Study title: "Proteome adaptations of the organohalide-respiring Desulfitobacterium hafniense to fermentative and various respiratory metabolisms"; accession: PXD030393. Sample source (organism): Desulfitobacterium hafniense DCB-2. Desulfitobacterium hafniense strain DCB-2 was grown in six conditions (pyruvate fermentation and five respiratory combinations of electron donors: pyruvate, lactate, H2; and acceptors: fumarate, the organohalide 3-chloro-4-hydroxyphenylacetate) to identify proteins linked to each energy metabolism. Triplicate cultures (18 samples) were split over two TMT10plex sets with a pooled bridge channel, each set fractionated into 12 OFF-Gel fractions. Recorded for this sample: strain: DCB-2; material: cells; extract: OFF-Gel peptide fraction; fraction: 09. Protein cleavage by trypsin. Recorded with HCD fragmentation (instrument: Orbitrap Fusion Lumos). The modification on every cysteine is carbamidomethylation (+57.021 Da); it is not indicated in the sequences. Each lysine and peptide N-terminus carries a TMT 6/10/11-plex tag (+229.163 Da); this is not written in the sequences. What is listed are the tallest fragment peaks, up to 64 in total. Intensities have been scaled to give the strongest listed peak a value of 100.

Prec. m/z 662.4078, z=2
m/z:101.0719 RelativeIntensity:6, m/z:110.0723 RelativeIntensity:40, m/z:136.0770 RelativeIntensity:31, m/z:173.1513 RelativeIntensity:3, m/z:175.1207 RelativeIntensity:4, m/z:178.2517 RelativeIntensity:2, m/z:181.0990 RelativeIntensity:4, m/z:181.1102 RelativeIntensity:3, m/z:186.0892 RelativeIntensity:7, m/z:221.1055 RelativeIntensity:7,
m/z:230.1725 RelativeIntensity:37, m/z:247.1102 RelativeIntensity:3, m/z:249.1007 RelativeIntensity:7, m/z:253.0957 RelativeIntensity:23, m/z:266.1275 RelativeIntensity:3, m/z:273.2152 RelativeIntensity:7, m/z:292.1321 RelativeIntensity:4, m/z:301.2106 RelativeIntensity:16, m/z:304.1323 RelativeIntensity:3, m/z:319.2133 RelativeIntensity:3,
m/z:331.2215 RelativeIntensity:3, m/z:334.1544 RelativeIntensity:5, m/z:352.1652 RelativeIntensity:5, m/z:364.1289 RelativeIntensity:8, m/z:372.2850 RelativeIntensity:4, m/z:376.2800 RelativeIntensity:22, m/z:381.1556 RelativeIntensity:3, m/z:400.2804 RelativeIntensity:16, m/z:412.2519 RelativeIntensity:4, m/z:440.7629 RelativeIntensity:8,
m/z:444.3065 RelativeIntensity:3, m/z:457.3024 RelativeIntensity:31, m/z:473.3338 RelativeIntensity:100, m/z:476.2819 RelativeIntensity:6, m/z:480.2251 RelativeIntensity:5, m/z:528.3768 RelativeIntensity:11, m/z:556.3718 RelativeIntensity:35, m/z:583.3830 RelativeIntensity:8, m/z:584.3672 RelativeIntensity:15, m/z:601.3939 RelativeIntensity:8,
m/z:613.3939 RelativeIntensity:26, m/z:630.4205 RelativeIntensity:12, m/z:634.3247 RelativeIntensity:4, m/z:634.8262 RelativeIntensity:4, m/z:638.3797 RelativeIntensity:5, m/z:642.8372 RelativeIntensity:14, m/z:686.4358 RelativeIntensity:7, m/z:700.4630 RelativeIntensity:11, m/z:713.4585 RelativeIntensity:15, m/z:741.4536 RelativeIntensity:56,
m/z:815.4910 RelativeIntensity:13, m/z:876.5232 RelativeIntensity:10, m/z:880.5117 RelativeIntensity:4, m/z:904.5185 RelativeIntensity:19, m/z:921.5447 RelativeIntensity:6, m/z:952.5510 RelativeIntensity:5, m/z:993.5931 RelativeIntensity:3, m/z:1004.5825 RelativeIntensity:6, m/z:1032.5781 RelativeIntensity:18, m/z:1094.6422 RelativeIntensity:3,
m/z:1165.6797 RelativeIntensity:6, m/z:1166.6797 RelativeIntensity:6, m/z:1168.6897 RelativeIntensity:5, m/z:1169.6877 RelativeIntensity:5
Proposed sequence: TLLEHGAVVR
Estimated probability: 0.90
Could also be: none
Modified residues: only the fixed ones
Error: +10.4 ppm
Protein match: precorrin-2 dehydrogenase (Dhaf_3356, B8G2M4)
Location: 31-40
Measured neutral mass: 1322.801 Da
Order taken from the database: L3-E4
Ion assignments:
| m/z | ion |
|---|---|
| 110.07 | imm(H) |
| 175.12 | y1 |
| 230.17 | intact tag |
| 331.22 | b1 |
| 412.25 | b5(2+) |
| 440.76 | b6(2+) |
| 444.31 | b2 |
| 476.28 | b7(2+) |
| 638.38 | y6 |
| 686.44 | b4 |
| 880.51 | b6 |
| 993.59 | y9 |
Likely also present: AVGVGQYQHDVQPK, charge 3, m/z 662.05; its peaks: y1 376.28, b2 400.28, b3 457.30, y2 473.33, b4 556.37, y3 601.39, b5 613.39, y4 700.46, b6 741.45, y5 815.49, b7 904.52, y6 952.55, b8 1032.58